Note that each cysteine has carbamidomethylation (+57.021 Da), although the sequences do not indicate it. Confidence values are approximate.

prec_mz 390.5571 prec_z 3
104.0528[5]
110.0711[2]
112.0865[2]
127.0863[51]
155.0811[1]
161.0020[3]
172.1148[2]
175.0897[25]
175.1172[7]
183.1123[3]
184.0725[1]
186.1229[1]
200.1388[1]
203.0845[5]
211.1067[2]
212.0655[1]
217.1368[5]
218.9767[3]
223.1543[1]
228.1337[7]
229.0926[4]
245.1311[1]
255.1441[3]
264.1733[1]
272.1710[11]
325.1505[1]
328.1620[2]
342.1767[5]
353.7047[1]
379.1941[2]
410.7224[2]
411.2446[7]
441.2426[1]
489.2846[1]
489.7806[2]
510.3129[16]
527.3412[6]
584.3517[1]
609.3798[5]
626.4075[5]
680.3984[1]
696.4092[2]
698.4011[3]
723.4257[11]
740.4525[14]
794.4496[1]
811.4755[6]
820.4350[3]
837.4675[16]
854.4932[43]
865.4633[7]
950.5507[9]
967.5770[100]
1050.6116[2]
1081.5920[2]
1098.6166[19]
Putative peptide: AMLNNVVRPR
Confidence: firm
Other candidates: none
Mods: none; Calculated monoisotopic mass: 1168.6499 Da; Explained intensity: 76%; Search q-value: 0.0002
Labelled peaks: imm(M) = 104.0528 | imm(R-NH3) = 112.0865 | a2 = 175.0897 | y1 = 175.1172 | int LN-CO = 200.1388 | b2 = 203.0845 | int ML-CO = 217.1368 | int LN = 228.1337 | int NN = 229.0926 | int ML = 245.1311 | y2-NH3 = 255.1441 | y4²⁺ = 264.1733 | y2 = 272.1710 | int NNV = 328.1620 | int LNN = 342.1767 | y3-NH3 = 411.2446 | int LNNV = 441.2426 | y4-NH3 = 510.3129 | y4 = 527.3412 | y5-NH3 = 609.3798 | y5 = 626.4075 | y6-NH3 = 723.4257 | y6 = 740.4525 | y7-NH3 = 837.4675 | y7 = 854.4932 | y8-NH3 = 950.5507 | y8 = 967.5770 | y9-NH3 = 1081.5920 | y9 = 1098.6166

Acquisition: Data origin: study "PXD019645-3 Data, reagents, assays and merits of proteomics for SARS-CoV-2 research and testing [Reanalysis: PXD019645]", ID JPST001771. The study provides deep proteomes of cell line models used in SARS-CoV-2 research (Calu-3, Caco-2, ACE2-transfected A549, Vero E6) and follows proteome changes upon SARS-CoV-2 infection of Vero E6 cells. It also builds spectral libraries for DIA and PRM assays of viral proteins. Experimental condition: material: cells. Cleaved with trypsin. Instrument for these spectra: Orbitrap Fusion Lumos.